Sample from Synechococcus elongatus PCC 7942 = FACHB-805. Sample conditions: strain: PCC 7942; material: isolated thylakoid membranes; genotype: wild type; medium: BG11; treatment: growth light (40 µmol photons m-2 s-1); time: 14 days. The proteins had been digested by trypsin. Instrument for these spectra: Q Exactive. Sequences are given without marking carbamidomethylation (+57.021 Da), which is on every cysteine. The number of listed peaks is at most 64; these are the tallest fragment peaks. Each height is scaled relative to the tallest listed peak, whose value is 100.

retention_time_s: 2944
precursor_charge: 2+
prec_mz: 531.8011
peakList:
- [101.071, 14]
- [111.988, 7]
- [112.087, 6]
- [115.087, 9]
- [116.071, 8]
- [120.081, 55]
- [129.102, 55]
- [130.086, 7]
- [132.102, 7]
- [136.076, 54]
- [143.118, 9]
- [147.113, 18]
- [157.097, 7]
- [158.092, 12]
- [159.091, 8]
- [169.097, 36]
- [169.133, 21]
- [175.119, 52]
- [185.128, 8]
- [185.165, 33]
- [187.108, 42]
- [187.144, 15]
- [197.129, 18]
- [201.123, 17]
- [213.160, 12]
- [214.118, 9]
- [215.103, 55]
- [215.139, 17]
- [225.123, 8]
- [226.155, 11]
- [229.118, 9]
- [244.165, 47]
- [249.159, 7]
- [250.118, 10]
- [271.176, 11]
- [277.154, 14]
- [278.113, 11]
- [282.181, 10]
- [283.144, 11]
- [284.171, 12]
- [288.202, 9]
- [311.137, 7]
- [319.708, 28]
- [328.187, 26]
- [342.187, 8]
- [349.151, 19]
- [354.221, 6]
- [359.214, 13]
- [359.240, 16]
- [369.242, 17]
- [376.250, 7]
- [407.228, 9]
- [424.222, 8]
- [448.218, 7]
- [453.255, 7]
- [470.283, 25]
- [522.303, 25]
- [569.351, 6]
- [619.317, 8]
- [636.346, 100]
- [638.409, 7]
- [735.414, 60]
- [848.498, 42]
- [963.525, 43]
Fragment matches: {"175.119": "y1 +R", "288.202": "y2 +I", "359.240": "y3 +A", "522.303": "y4 +Y", "636.346": "y5 +N", "735.414": "y6 +V", "848.498": "y7 +L", "963.525": "y8 +D", "215.103": "b2 +VD", "328.187": "b3 +L", "158.092": "y1-NH3", "271.176": "y2-NH3", "619.317": "y5-NH3", "187.108": "a2", "185.128": "internal AI", "185.165": "internal LV-CO", "201.123": "internal DL-CO", "213.160": "internal LV", "214.118": "internal VN", "229.118": "internal DL", "250.118": "internal NY-CO", "278.113": "internal NY", "349.151": "internal NYA", "448.218": "internal VNYA", "112.087": "Imm-R-NH3", "136.076": "Imm-Y"}
Likeliest peptide: VDLVNYAIR (almost certain)
Modified residues: none
Mass error: +0.7 ppm
From protein: Uncharacterized protein (Synpcc7942_1364, Q31NH5)
Taxon: Synechococcus elongatus
Measured neutral mass: 1061.588 Da
Order not shown by the fragments: none